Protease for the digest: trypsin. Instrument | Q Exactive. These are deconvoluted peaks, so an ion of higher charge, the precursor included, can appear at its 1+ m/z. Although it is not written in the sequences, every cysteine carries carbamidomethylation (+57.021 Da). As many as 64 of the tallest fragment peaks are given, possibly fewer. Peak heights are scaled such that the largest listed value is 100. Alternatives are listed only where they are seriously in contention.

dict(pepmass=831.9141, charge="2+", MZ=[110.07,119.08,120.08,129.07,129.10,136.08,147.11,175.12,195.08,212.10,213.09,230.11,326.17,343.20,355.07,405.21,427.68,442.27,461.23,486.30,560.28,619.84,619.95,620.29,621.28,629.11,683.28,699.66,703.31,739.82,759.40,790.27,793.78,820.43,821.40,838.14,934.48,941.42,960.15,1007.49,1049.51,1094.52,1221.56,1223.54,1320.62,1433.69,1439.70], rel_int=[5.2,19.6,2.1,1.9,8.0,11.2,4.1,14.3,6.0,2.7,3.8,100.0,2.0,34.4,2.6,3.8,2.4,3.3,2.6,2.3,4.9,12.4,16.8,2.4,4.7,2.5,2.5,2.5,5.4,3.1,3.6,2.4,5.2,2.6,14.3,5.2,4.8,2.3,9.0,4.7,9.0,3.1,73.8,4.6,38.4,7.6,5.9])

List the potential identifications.
TQIVGDDLTVTN(deam)TER [95%]

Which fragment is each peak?
230.11 b(2)+
1221.56 y(11)+
1320.62 y(12)+
343.20 b(3)+
175.12 y(1)+
821.40 y(7)+
1049.51 y(9)+
1433.69 y(13)+
934.48 y(8)+
621.28 y(5)+
213.09 b(2)-NH3+
405.21 y(3)+
442.27 b(4)+
212.10 b(2)-H2O+
326.17 b(3)-NH3+

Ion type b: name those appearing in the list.
b2, b3 and b4.

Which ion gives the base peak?
The signal at m/z 230.11 corresponds to b(2)+, namely the first 2 residues (TQ), charge 1+.

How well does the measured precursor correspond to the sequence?
The deviation from the calculated m/z of 831.9127 is +1.7 ppm.